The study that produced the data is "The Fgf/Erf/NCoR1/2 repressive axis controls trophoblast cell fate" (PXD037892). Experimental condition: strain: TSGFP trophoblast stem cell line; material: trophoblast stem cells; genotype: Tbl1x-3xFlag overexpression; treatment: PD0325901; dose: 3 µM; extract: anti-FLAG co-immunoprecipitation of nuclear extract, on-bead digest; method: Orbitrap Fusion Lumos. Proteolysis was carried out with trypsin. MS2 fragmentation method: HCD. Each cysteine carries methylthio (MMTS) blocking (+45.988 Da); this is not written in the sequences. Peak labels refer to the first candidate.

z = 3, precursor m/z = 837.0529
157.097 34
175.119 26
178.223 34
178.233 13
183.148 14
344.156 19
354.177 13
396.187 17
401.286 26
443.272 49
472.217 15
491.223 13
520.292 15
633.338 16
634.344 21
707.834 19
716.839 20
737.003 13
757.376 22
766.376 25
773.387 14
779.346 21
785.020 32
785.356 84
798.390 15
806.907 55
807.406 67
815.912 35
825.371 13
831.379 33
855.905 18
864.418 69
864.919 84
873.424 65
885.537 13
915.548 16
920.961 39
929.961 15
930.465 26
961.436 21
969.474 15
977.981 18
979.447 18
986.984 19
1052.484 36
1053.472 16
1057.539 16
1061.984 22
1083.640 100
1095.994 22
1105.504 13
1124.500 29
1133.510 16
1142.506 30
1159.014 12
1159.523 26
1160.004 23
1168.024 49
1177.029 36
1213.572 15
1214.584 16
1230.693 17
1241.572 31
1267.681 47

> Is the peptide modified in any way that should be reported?
No, none.

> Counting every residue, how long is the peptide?
Number of residues: 23.

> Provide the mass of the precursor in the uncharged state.
(m/z − 1.00728) × 3 = 2508.137 Da.

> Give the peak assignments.
175.119 (y1) | 401.286 (y3) | 885.537 (y7) | 443.272 (y7++) | 716.839 (y12++) | 766.376 (y13++) | 815.912 (y14++) | 873.424 (y15++) | 929.961 (y16++) | 986.984 (y17++) | 1133.510 (y20++) | 1177.029 (y21++) | 785.020 (y21+++) | 157.097 (b2) | 1168.024 (b22++) | 520.292 (y9-H2O++) | 633.338 (y11-H2O++) | 707.834 (y12-H2O++) | 757.376 (y13-H2O++) | 806.907 (y14-H2O++) | 807.406 (y14-NH3++) | 864.418 (y15-H2O++) | 864.919 (y15-NH3++) | 920.961 (y16-H2O++) | 977.981 (y17-H2O++) | 1052.484 (y18-H2O++) | 1095.994 (y19-H2O++) | 1124.500 (y20-H2O++) | 1159.014 (b22-H2O++) | 831.379 (prec-NH3+++) | 785.356 (y21+++ iso1) | 930.465 (y16++ iso1) | 1159.523 (b22-H2O++ iso1)

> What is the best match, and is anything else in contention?
GVSGSCNIDVVCPEGDGRRDIIR
Estimated probability: 99%
Also possible: nothing close